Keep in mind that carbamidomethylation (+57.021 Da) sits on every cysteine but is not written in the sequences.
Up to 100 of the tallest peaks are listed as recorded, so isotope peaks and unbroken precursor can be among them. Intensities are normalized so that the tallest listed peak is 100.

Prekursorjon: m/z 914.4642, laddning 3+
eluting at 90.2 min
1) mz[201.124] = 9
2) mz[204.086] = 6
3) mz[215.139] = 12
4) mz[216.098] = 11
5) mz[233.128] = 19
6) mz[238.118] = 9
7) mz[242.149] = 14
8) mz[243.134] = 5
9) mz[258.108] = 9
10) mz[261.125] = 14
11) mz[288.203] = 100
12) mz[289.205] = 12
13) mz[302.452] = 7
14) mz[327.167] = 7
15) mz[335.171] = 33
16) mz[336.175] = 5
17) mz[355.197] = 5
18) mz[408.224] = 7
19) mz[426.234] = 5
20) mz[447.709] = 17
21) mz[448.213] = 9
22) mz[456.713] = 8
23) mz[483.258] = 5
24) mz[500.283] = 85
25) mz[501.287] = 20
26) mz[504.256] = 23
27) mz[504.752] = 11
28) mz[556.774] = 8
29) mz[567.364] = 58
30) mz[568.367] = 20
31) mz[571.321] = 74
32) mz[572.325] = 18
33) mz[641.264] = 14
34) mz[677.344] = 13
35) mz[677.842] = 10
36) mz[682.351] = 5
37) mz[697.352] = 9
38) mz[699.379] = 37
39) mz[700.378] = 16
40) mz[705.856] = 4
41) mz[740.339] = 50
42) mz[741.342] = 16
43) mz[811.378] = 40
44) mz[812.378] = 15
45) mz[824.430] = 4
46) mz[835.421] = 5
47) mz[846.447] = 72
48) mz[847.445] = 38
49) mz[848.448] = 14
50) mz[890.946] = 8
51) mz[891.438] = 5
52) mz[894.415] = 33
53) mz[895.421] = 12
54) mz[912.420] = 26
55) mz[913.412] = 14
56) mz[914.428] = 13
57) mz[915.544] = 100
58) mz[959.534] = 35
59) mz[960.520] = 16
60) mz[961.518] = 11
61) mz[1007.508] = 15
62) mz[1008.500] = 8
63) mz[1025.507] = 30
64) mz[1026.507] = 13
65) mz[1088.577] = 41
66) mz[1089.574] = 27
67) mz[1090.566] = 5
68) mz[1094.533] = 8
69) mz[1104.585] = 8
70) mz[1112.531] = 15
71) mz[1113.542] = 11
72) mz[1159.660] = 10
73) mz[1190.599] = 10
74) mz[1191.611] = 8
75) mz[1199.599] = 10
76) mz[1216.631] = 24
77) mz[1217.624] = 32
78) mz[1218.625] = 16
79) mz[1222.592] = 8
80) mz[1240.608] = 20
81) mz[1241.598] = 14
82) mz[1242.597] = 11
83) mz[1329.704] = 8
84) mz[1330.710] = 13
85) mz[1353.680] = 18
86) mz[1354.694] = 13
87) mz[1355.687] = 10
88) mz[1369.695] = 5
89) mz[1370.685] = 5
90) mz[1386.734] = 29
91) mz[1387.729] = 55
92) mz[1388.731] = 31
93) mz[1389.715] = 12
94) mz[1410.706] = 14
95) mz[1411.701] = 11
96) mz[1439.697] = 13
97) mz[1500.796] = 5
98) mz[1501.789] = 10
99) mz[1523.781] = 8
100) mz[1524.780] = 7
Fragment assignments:
201.124 → internal LS
215.139 → internal TL
216.098 → internal SQ
242.149 → internal QL
243.134 → internal LQ(deam)
288.203 → y2
289.205 → y2 isotope
447.709 → b8-H2O++
448.213 → b8-H2O++ isotope
456.713 → b8++
483.258 → y4-NH3
500.283 → y4
501.287 → y4 isotope
504.256 → b9-H2O++
556.774 → b10++
571.321 → y5
572.325 → y5 isotope
641.264 → b5
677.344 → b12++
677.842 → b12++ isotope
682.351 → y6-NH3
697.352 → b13-NH3++
699.379 → y6
700.378 → y6 isotope
705.856 → b13++
740.339 → b6
741.342 → b6 isotope
811.378 → b7
812.378 → b7 isotope
846.447 → y7
847.445 → y7 isotope
848.448 → y7 2nd isotope
894.415 → b8-H2O
895.421 → b8-H2O isotope
912.420 → b8
959.534 → y8
1007.508 → b9-H2O
1025.507 → b9
1026.507 → b9 isotope
1088.577 → y9
1089.574 → y9 isotope
1094.533 → b10-H2O
1112.531 → b10
1113.542 → b10 isotope
1199.599 → y10-H2O
1217.624 → y10
1218.625 → y10 isotope
1222.592 → b11-H2O
1240.608 → b11
1330.710 → y11
1353.680 → b12
1354.694 → b12 isotope
1355.687 → b12 2nd isotope
1369.695 → y12-H2O
1370.685 → y12-NH3
1387.729 → y12
1388.731 → y12 isotope
1410.706 → b13
1411.701 → b13 isotope
1500.796 → y13
1501.789 → y13 isotope
1523.781 → b14
1524.780 → b14 isotope
Match: HQM(ox)DLVATLSQLGLQ(deam)ELFQAPDLR isolated at M+1
Confidence: 0.90
PTMs: oxidation on M3 and deamidation on Q15
Chemical formula: C120H194N32O39S
Monoisotopic mass: 2739.3902 Da
Organism: Homo sapiens
Measured neutral mass: 2740.371 Da (M+1 peak)

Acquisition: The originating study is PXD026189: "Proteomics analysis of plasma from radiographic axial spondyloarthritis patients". The biological material was derived from Homo sapiens. Sample conditions: material: depleted plasma; treatment: adalimumab; clinical group: axial spondyloarthritis, non-responder. Peptides were produced with trypsin as the protease. Which instrument? Q Exactive HF.